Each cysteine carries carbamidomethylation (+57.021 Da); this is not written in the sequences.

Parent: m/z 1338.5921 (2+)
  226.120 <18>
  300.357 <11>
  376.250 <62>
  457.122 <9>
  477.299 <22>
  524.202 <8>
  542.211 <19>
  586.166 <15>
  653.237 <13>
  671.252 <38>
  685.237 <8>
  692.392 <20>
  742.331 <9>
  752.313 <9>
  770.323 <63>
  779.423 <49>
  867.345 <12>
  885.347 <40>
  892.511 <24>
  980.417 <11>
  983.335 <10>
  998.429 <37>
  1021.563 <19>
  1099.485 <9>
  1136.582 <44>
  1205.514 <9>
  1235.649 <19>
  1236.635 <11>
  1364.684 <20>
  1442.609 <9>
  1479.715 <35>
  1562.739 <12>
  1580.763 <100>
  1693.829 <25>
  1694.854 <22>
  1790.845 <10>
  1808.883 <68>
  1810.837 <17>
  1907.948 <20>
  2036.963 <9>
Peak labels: PQ internal at 226.120; y3 at 376.250; y4 at 477.299; b5-H3PO4 at 542.211; b6-H3PO4 at 671.252; y6 at 692.392; b7-H3PO4 at 770.323; y7 at 779.423; b8-H3PO4 at 885.347; y8 at 892.511; b8 at 983.335; b9-H3PO4 at 998.429; y9 at 1021.563; b10-H3PO4 at 1099.485; y10 at 1136.582; y11 at 1235.649; y12 at 1364.684; b13-H3PO4 at 1442.609; y13 at 1479.715; y14-H2O at 1562.739; y14 at 1580.763; y15 at 1693.829; y16-H2O at 1790.845; y16 at 1808.883; y17 at 1907.948; y18 at 2036.963
Candidate sequences: {"LS[+79.9663]DDEEVDITDEVDELSSQTPQK[+4.0251]": "near certain, 99%"}
Modified residues: phosphorylation on S2 and a SILAC label on K23
Calculated mass: 2675.1524 Da
Precursor mass error: +6.4 ppm
Backbone bonds with an ion: 15 of 22
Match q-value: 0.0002
Protein: Deubiquitinase MYSM1 (MYSM1, Q5VVJ2)
Residues: 217-239

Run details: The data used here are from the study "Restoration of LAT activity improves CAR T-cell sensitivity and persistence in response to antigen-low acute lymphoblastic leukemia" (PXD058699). Sample origin: Homo sapiens. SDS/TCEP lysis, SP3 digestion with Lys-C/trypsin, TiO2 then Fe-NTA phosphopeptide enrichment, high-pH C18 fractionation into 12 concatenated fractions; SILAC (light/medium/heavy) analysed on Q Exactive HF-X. The sample: strain: Jurkat (CD22BBz CAR clone) co-incubated with NALM6; material: cells; time: 15 min co-incubation; extract: phosphopeptides (TiO2 and Fe-NTA enrichment); fraction: high pH fraction 6. Proteolysis was carried out with trypsin. Fragmentation by HCD; spectra measured on Q Exactive HF-X.